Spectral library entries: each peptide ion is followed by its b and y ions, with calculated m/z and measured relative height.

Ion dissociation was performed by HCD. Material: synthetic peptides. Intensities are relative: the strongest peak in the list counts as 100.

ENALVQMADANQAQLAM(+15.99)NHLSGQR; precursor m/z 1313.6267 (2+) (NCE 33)
175.119 ... 32% y1, 244.093 ... 28% b2, 315.130 ... 100% b3, 360.199 ... 27% y3, 428.214 ... 40% b4
447.231 ... 54% y4, 560.315 ... 31% y5, 655.341 ... 10% b6, 697.374 ... 21% y6, 811.417 ... 22% y7
1029.489 ... 18% y9

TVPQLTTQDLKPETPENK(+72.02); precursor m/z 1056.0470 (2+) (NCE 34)
201.123 ... 5% b2, 298.176 ... 4% b3, 333.177 ... 52% y2, 426.235 ... 8% b4, 539.319 ... 100% b5
640.366 ... 11% b6, 726.391 ... 5% b13(2+), 907.463 ... 5% y15(2+), 1014.510 ... 58% y8

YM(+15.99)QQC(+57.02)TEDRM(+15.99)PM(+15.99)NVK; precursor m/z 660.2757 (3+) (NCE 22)
147.113 ... 2% y1, 311.106 ... 25% b2, 439.165 ... 4% b3, 454.228 ... 3% y7(2+), 511.742 ... 6% y8(2+)
567.223 ... 4% b4, 576.263 ... 2% y9(2+), 626.787 ... 6% y10(2+), 688.257 ... 2% b10(2+), 706.802 ... 16% y11(2+)
770.831 ... 18% y12(2+), 834.861 ... 100% y13(2+), 908.378 ... 7% y14(2+)

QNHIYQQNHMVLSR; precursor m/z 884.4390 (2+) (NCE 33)
175.119 ... 26% y1, 375.235 ... 22% y3, 380.168 ... 64% b3, 493.252 ... 21% b4, 656.315 ... 15% b5
742.403 ... 16% y6, 856.446 ... 24% y7, 984.504 ... 22% y8, 1112.563 ... 29% y9, 1275.626 ... 100% y10
1388.710 ... 33% y11

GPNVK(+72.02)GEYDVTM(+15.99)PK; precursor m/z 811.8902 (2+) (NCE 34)
147.113 ... 49% y1, 155.081 ... 24% b2, 244.166 ... 62% y2, 269.124 ... 65% b3, 368.193 ... 45% b4
391.201 ... 48% y3, 568.309 ... 23% b5, 591.317 ... 20% y5, 690.311 ... 44% b12(2+), 1055.471 ... 100% y9
1255.588 ... 85% y10, 1354.656 ... 17% y11

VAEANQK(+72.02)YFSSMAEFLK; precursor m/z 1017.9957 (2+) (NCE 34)
147.113 ... 26% y1, 171.113 ... 42% b2, 260.197 ... 17% y2, 300.155 ... 37% b3, 371.193 ... 11% b4
407.265 ... 33% y3, 485.235 ... 14% b5, 536.308 ... 22% y4, 607.345 ... 28% y5, 613.294 ... 15% b6
738.385 ... 13% y6, 825.417 ... 30% y7, 912.450 ... 58% y8, 976.473 ... 7% b8, 1059.518 ... 81% y9
1123.542 ... 6% b9, 1222.581 ... 100% y10, 1422.697 ... 55% y11, 1550.756 ... 11% y12, 1664.799 ... 15% y13

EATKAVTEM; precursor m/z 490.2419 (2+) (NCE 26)
150.058 ... 100% y1, 201.087 ... 7% b2, 279.101 ... 13% y2, 380.149 ... 20% y3, 390.202 ... 1% y7(2+)
415.716 ... 2% b8(2+), 430.230 ... 1% b4, 479.217 ... 1% y4, 550.254 ... 3% y5, 600.335 ... 12% b6
678.349 ... 8% y6, 701.383 ... 10% b7, 779.397 ... 24% y7, 830.425 ... 27% b8, 850.434 ... 3% y8